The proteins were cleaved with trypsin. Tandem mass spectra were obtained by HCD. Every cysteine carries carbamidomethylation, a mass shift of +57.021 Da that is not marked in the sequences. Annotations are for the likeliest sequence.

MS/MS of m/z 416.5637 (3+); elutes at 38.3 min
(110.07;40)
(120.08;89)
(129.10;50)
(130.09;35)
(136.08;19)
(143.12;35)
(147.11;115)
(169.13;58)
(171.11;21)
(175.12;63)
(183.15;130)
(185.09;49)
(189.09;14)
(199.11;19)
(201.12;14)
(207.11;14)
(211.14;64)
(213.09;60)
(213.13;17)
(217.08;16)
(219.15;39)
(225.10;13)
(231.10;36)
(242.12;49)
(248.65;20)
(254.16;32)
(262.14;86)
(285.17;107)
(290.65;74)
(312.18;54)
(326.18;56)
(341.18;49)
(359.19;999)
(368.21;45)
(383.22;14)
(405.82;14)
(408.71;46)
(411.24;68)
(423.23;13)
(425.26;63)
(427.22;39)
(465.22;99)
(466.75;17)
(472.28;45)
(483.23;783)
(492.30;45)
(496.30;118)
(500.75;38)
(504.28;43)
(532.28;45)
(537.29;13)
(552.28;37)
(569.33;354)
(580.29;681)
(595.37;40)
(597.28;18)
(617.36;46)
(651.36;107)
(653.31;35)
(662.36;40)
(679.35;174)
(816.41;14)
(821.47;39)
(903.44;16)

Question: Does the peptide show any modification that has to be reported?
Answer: No.

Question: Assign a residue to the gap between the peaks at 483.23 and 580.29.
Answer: Measured gap 97.06 versus residue mass 97.05: a match to proline (P).

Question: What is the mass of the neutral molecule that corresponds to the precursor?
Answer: 1246.669 Da. Working: subtract the proton mass 1.00728 from the m/z, then multiply by 3.

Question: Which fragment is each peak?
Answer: y1 +K 147.11, y2 +D 262.14, y3 +P 359.19, y4 +I 472.28, y5 +P 569.33, y5 2+ 285.17, b2 +RP 254.16, b3 +N 368.21, b4 +D 483.23, b4 2+ 242.12, b5 +P 580.29, b5 2+ 290.65, b6 +V 679.35, y1-H2O 129.10, y1-NH3 130.09, y3-H2O 341.18, y10-H2O 2+ 537.29, b4-H2O 465.22, a6 651.36, int PI-CO 183.15, int DP-CO 185.09, int PI 211.14, int DP 213.09, int PIPD 423.23

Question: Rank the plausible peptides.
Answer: RPNDPVPIPDK
Confidence: very strong
Also possible: n/a

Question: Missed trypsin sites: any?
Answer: Zero missed sites.

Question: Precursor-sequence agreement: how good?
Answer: Theoretical m/z = 416.5629, thus error = +1.8 ppm.